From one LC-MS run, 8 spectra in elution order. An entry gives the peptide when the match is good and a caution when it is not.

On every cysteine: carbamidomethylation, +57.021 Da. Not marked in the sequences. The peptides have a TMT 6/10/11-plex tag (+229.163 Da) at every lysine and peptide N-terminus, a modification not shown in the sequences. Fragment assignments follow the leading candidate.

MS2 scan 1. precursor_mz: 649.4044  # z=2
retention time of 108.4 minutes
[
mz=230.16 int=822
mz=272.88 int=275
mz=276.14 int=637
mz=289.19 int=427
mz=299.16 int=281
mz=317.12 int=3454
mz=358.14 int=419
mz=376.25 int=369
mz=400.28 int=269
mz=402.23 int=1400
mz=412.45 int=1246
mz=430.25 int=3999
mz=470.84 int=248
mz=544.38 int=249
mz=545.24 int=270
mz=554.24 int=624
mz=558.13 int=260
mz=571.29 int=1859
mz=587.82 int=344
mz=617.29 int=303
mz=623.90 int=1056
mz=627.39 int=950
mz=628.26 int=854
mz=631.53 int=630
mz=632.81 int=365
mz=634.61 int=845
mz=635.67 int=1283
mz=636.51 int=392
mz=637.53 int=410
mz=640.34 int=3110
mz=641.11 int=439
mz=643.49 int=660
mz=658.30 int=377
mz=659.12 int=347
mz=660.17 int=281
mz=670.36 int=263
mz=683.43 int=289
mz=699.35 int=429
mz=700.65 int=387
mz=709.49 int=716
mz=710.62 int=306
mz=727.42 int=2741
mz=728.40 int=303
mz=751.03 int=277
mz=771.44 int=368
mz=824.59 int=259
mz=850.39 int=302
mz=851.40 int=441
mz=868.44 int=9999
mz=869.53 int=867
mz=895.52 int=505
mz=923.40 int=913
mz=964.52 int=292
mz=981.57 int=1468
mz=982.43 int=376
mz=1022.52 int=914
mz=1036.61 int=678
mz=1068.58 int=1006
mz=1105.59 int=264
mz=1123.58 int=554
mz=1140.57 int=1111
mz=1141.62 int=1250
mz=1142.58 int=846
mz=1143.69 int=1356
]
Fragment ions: y5+ (571.29), y6+ +V (670.36), y7+ +T (771.44), y8+ +P (868.44), y9+ +L (981.57), b1+ +S (317.12), b2+ +L (430.25), b5+ +PTV (727.42), b6+ +P (824.59), b7+ +V (923.40), b8+ +L (1036.61), b9+ +S (1123.58), y3-NH3+ (358.14), y5-NH3+ (554.24), y8-H2O+ (850.39), y8-NH3+ (851.40), y9-NH3+ (964.52), b5-H2O+ (709.49), b9-H2O+ (1105.59), a1+ (289.19), a2+ (402.23), a5+ (699.35), a7+ (895.52), p-H2O++ (640.34), b5-H2O+ iso1 (710.62), b5+ iso1 (728.40), y8+ iso1 (869.53), y9+ iso1 (982.43)
Proposed sequence: SLPTVPVLSR (confidence 99%)
Precursor mass error: -2.0 ppm; Measured neutral mass: 1296.794 Da; Peptide ends: one end was not made by the enzyme

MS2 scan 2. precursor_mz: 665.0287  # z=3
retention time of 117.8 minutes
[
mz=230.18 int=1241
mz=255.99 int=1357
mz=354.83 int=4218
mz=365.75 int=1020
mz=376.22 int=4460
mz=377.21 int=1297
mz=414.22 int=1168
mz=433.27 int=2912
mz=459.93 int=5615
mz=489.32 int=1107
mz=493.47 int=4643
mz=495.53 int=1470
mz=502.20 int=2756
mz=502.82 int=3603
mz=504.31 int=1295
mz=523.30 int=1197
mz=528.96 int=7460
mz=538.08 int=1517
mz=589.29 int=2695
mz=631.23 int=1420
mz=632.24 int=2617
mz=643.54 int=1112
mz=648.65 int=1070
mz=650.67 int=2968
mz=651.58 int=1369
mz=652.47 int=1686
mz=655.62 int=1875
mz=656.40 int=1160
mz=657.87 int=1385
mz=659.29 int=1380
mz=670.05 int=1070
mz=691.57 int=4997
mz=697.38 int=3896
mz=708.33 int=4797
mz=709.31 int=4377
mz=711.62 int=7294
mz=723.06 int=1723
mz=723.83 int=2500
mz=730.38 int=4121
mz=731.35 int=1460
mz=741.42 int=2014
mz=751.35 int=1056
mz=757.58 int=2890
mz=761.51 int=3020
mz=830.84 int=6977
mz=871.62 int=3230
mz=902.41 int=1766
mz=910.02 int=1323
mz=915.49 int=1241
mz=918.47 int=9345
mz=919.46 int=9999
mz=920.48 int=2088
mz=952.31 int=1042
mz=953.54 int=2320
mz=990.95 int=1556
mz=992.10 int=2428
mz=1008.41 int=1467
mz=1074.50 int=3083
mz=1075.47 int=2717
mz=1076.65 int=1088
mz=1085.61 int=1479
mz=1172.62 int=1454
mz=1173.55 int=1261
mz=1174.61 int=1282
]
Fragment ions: y5+ (708.33), y5++ (354.83), y7+ +PL (918.47), y7++ (459.93), y8++ +A (495.53), y11++ +GDT (632.24), y13++ +CV (761.51), b3+ +LQC (631.23), b4+ +V (730.38), b6+ +GD (902.41), b8+ +TA (1074.50), b8++ (538.08), b11++ +PLP (691.57), b7-H2O++ (493.47), b8-H2O++ (528.96), b4+ iso1 (731.35)
Proposed sequence: LQCVGDTAPLPWHIR selected as M+1 (confidence 99%)
Measured neutral mass: 1992.064 Da (M+1 peak)

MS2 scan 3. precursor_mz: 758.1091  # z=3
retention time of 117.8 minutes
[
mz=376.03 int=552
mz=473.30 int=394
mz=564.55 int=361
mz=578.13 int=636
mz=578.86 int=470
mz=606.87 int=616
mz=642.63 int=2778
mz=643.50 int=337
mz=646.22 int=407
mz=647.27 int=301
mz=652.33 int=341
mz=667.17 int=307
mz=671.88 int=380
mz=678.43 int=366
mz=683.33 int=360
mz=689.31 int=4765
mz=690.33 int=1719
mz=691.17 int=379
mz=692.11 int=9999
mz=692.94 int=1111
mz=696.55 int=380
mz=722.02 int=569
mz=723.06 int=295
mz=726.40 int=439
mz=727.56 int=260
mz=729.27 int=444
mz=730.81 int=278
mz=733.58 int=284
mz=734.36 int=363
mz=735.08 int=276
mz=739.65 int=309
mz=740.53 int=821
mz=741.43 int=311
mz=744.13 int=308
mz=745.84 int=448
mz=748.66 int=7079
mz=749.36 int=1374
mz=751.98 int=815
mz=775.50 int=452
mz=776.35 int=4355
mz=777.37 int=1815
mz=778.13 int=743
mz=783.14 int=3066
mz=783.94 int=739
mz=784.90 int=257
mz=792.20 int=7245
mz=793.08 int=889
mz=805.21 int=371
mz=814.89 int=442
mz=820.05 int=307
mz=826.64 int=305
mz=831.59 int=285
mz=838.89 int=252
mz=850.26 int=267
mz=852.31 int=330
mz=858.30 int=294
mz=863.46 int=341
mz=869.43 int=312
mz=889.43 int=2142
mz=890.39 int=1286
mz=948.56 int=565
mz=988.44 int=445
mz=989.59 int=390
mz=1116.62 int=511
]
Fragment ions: y4+ (689.31), y5+ +S (776.35), y6+ +L (889.43), y7+ +V (988.44), y9+ +GA (1116.62), b9++ (606.87), b10++ +A (642.63), b11++ +V (692.11), b12++ +L (748.66), b13++ +S (792.20), b16++ +PSE (948.56), b13-H2O++ (783.14), a5+ (749.36), p-H2O+++ (751.98), y4+ iso1 (690.33), y6+ iso1 (890.39)
Proposed sequence: AIHLITNYGAVLSPSEK selected as M+1 (confidence 99%)
Measured neutral mass: 2271.305 Da (M+1 peak)

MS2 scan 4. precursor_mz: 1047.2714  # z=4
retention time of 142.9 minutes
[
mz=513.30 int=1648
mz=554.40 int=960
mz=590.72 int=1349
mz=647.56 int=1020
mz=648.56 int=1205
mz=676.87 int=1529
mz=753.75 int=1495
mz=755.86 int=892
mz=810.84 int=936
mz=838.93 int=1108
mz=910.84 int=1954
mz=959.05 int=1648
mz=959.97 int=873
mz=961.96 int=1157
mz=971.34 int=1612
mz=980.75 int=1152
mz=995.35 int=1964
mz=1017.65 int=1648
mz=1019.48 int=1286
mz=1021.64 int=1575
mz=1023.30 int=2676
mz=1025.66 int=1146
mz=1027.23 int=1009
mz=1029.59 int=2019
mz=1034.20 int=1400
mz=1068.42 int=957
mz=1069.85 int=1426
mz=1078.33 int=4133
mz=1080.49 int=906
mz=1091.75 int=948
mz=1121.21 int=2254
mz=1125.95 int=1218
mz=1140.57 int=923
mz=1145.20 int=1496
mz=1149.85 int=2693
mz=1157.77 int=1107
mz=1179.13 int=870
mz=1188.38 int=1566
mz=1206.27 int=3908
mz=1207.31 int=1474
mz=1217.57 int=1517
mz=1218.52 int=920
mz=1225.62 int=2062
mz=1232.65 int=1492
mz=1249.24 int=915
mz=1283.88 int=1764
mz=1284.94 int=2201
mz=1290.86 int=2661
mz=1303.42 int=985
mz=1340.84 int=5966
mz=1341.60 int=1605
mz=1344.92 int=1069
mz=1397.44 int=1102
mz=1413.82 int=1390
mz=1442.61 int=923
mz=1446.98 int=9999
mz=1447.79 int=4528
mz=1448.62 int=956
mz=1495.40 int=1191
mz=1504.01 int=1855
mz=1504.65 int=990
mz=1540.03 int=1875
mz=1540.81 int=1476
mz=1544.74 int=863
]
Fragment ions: y18++ (1069.85), y19++ +C (1149.85), y20++ +L (1206.27), y23++ +LGV (1340.84), y25++ +PD (1446.98), y26++ +D (1504.65), y27++ +A (1540.03), b3+ +APD (513.30), b8+ (971.34), b15++ (838.93), b22++ (1232.65)
Proposed sequence: APDAGGCLHADPDLGVLCPTGCQLQ(deam)EALLQQERPIR (confidence 35%) / APDAGGCLHADPDLGVLCPTGCQ(deam)LQEALLQQERPIR (confidence 25%) / APDAGGCLHADPDLGVLCPTGCQLQEALLQQ(deam)ERPIR (confidence 15%) / APDAGGCLHADPDLGVLCPTGCQLQEALLQ(deam)QERPIR (confidence 10%) / something else (confidence 15%)
Measured neutral mass: 4185.056 Da

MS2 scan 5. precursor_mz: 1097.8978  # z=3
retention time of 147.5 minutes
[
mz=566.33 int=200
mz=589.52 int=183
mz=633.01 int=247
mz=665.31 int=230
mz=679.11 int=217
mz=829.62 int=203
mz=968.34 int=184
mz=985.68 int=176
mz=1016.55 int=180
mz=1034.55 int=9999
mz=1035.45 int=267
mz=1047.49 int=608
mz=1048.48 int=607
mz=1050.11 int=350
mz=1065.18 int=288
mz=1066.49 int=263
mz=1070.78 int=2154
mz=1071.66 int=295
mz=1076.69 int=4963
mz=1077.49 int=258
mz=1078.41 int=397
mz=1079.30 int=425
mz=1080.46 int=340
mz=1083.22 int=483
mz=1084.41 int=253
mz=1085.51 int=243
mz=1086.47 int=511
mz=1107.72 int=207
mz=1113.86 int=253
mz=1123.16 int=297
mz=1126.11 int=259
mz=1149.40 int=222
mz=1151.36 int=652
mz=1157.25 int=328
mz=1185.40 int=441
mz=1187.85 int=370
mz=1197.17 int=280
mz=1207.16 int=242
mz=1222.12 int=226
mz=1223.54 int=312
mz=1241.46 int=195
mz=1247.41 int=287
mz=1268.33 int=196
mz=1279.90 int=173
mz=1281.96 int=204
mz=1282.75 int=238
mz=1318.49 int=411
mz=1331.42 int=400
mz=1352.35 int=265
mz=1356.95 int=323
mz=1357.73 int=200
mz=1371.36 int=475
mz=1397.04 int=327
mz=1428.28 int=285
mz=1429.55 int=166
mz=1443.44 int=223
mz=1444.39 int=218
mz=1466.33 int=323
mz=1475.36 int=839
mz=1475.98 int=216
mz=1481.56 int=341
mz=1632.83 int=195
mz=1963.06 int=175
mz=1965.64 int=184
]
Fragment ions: y9+ (1079.30), y11++ +LH (665.31), y19++ (1123.16), y24++ (1352.35), y26++ +FV (1475.36), b8+ (1047.49), b13+ (1632.83), b16+ +NTD (1963.06), b22++ (1331.42), y9+ iso1 (1080.46)
Proposed sequence: IFVGSSQVPIVFENTDLHSYVVM(ox)N(deam)HGR (confidence 50%) / IFVGSSQVPIVFEN(deam)TDLHSYVVM(ox)NHGR (confidence 10%) / something else (confidence 40%)
Measured neutral mass: 3290.672 Da

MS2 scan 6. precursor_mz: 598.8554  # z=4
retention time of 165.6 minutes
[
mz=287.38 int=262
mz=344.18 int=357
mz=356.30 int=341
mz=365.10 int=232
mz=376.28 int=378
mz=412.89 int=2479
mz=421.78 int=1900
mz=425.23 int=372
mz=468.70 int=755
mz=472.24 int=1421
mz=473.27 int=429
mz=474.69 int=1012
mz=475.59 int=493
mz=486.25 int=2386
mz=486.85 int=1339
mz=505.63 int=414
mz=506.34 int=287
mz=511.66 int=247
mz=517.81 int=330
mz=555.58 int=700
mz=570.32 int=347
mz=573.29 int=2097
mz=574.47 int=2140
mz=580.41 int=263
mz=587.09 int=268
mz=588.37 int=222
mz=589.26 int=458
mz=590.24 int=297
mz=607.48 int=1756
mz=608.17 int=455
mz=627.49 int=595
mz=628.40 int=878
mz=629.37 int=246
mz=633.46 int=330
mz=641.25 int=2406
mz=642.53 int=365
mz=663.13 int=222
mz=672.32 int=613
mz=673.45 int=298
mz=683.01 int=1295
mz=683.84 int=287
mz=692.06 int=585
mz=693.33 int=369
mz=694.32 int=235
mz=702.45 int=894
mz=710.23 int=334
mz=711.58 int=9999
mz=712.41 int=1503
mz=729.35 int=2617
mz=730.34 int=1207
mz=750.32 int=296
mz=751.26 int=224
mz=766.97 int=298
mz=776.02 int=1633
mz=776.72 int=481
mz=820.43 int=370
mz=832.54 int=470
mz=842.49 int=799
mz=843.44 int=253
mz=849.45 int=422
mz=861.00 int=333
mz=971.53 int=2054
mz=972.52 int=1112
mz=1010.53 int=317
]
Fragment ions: y4+ (472.24), y5+ +T (573.29), y6+ +V (672.32), y7+ +G (729.35), y10+ +PAL (1010.53), y13++ +GSV (627.49), y15++ +PA (711.58), b4+ (628.40), b7+ +TIE (971.53), b7++ (486.25), b16++ (861.00), y15-H2O++ (702.45), b12-H2O++ (683.01), y8++ or b6++ (421.78), y16++ or b14++ (776.02), y4+ iso1 (473.27), b4+ iso1 (629.37), y6+ iso1 (673.45), y7+ iso1 (730.34), b7+ iso1 (972.52)
Proposed sequence: SVLVTIEPAGSVPALGVTPTVR (confidence 99%)
Precursor mass error: -0.6 ppm; Measured neutral mass: 2391.392 Da; Peptide ends: one end was not made by the enzyme

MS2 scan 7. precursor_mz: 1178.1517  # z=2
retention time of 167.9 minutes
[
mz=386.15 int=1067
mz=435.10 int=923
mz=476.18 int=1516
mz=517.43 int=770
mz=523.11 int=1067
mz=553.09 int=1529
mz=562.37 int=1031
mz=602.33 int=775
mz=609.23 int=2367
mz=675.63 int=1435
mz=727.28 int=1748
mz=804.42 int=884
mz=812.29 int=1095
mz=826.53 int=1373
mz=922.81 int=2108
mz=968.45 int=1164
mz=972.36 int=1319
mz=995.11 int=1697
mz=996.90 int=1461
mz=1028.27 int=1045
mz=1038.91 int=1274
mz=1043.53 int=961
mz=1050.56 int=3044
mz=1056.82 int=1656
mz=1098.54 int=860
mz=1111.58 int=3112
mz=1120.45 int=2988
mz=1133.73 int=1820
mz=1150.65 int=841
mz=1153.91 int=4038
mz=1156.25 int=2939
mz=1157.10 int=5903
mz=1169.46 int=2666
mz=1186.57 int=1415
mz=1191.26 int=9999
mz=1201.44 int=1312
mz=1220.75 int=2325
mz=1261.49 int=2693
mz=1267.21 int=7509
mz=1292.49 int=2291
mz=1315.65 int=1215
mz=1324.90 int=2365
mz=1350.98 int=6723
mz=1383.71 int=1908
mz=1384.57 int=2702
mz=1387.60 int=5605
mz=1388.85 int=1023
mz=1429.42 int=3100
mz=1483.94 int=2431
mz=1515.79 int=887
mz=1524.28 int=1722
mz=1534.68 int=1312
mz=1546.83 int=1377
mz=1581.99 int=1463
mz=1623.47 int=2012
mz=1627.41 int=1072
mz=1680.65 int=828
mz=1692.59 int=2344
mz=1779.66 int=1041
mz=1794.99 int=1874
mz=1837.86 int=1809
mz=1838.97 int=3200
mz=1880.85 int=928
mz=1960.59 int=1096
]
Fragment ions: y3+ +SVK (562.37), y4+ +L (675.63), y5+ +E (804.42), y8+ +N(deam)AY (1153.91), y10+ +AC (1384.57), y11+ +M (1515.79), y14+ +PLL (1838.97), b3+ +SVT (517.43), b5+ +PL (727.28), b11+ (1388.85), b13+ +YE (1680.65), b15+ +LS (1880.85), b12-NH3+ (1534.68), p-H2O++ (1169.46)
Proposed sequence: SVTPLLMACN(deam)AYELSVK (confidence 55%) / SVTPLLMACNAYELSVK selected as M+1 (confidence 5%) / something else (confidence 40%)
Measured neutral mass: 2354.289 Da

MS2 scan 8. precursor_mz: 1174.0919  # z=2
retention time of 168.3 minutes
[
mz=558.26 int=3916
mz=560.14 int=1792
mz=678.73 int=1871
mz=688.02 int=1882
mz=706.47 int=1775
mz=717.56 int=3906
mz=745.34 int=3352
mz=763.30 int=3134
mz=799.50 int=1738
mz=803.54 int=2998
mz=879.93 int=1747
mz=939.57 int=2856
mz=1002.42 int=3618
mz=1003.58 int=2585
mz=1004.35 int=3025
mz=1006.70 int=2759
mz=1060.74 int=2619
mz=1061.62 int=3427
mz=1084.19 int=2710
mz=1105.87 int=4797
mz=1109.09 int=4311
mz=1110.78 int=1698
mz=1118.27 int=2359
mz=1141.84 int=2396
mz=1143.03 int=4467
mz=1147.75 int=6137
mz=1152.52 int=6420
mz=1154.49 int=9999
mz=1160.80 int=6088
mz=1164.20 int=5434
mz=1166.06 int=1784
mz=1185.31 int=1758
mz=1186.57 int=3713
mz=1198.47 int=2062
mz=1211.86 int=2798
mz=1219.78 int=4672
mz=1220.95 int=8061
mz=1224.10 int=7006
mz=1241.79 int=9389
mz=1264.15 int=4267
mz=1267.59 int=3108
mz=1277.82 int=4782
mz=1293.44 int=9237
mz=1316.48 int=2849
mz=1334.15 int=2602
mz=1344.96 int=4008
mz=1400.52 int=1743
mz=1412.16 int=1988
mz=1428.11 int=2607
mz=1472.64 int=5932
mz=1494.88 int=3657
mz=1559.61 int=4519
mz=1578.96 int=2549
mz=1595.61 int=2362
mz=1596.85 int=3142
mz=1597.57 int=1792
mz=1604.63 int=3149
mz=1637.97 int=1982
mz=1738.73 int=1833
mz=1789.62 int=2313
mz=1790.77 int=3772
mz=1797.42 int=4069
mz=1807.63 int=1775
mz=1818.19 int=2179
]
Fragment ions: no assignments
Proposed sequence: none found
Measured neutral mass: 2346.169 Da

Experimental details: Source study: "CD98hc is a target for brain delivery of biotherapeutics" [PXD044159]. Source species: Homo sapiens. Proteolytic enzyme: trypsin. Spectra were recorded on Orbitrap Fusion using CID fragmentation. Low-resolution MS/MS; allow 0.5 m/z on fragment masses.